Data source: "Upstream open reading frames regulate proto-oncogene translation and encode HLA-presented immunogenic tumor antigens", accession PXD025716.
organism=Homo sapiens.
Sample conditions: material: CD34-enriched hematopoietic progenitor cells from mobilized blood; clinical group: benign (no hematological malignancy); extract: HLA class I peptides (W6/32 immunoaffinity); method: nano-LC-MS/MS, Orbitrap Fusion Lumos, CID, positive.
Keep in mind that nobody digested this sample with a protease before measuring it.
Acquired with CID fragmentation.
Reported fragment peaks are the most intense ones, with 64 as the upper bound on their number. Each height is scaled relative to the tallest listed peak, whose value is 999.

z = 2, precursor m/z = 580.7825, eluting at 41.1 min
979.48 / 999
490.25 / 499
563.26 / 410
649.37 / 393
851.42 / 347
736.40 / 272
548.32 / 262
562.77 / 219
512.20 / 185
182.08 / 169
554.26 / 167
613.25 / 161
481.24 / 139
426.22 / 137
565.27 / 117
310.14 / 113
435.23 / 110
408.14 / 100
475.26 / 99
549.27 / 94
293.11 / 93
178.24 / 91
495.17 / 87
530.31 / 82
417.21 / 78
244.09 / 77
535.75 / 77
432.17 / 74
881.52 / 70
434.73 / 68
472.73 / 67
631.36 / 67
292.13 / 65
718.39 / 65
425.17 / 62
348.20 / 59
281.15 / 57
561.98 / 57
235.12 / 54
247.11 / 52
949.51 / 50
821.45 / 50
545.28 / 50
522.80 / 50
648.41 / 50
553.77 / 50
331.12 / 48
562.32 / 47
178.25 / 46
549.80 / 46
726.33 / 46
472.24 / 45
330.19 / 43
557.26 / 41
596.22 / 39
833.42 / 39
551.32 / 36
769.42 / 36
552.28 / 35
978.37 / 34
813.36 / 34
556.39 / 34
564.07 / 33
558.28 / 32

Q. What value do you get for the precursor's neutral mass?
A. Result 1159.550 Da; calc: (m/z − 1.00728) × 2.

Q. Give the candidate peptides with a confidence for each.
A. HPLSLTSDQY
Confidence: 0.99

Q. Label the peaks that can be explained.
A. y1 = 182.08; y2 = 310.14; y3 = 425.17; y4 = 512.20; y5 = 613.25; y6 = 726.33; y7 = 813.36; b2 = 235.12; b3 = 348.20; b4 = 435.23; b5 = 548.32; b6 = 649.37; b7 = 736.40; b8 = 851.42; b8++ = 426.22; b9 = 979.48; b9++ = 490.25; y2-H2O = 292.13; y2-NH3 = 293.11; y3-NH3 = 408.14; y4-NH3 = 495.17; y5-NH3 = 596.22; b3-H2O = 330.19; b5-H2O = 530.31; b6-H2O = 631.36; b7-H2O = 718.39; b8-H2O = 833.42; b8-H2O++ = 417.21; b9-H2O++ = 481.24; internal-DQ = 244.09; internal-SDQ = 331.12; internal-TSDQ = 432.17

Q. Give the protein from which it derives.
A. Interferon regulatory factor 3 (IRF3, Q14653), residues 399 to 408.